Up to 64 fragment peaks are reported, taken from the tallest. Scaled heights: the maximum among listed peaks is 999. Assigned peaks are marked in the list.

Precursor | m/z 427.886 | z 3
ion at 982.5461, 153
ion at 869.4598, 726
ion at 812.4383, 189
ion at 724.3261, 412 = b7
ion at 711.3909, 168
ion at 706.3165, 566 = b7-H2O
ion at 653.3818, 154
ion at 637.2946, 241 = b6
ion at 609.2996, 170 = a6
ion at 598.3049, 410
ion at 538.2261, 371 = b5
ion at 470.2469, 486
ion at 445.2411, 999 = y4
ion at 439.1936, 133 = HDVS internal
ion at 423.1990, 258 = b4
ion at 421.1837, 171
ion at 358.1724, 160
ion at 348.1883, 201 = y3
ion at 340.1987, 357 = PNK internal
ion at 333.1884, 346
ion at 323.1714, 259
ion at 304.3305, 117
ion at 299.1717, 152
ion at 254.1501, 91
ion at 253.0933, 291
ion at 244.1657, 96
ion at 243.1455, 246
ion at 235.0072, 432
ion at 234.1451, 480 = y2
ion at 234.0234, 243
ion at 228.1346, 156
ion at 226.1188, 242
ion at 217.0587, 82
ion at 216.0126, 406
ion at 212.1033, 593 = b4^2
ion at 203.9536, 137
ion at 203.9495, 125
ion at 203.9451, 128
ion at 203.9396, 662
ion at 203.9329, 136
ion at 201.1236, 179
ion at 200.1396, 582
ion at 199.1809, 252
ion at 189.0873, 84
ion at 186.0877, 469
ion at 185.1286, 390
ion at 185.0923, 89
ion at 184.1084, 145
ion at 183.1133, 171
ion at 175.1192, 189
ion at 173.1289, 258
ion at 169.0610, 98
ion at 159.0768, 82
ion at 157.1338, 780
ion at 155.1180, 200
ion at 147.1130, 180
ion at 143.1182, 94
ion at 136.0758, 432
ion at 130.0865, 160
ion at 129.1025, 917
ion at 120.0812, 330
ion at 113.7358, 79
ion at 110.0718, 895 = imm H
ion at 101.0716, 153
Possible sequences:
- DGIHDVSIPNKS (confident, 99%)
Chemical formula: C54H88N16O20
Calculated mass: 1280.6361 Da
Backbone bonds with an ion: 7 of 11
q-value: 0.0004
Residues whose order the peaks leave open: D1-H4, K11-S12
Probably mixed in: IANLGTLQHASR (3+), giving y1 175.1192, b2 185.1286, b3 299.1717, y3 333.1884, y4 470.2469, y5 598.3049, y6 711.3909, y7 812.4383, y8 869.4598, y9 982.5461

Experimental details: Protease: trypsin. Instrument | Q Exactive.